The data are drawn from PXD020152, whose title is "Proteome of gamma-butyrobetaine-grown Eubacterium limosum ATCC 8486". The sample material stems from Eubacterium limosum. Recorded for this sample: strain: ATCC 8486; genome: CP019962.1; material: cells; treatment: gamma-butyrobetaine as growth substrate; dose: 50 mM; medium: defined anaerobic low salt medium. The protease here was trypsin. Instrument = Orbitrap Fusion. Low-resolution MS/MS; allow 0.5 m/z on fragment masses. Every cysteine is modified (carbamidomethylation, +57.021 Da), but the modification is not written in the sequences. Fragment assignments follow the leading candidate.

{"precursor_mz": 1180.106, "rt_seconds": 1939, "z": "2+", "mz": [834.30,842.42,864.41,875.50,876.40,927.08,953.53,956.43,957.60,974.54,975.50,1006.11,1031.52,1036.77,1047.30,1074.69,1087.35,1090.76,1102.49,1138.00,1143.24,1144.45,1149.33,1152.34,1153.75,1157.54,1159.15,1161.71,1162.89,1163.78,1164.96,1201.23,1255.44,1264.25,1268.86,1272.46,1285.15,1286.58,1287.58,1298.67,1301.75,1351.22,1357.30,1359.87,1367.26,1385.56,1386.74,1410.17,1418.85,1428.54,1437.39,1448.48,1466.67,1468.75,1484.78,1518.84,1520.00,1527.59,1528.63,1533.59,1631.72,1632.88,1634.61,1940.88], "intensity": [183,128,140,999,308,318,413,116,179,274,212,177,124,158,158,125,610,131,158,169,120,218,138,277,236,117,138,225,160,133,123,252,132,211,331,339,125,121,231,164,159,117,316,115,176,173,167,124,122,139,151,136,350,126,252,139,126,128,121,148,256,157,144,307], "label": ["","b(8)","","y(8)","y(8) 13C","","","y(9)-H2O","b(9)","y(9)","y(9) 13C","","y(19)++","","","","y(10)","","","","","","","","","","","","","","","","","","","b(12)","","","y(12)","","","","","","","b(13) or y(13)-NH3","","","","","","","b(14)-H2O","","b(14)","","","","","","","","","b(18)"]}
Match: AILSETNIDDTVLVDQNVSNAK (prob. 90%)
Modifications: none; Calculated mass: 2358.1914 Da; Matched intensity: 35%; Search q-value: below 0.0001; Precursor neutral mass: 2358.197 Da; Order not shown by the fragments: A1-L3, S4-I8, T11-V12, D15-V18, S19-K22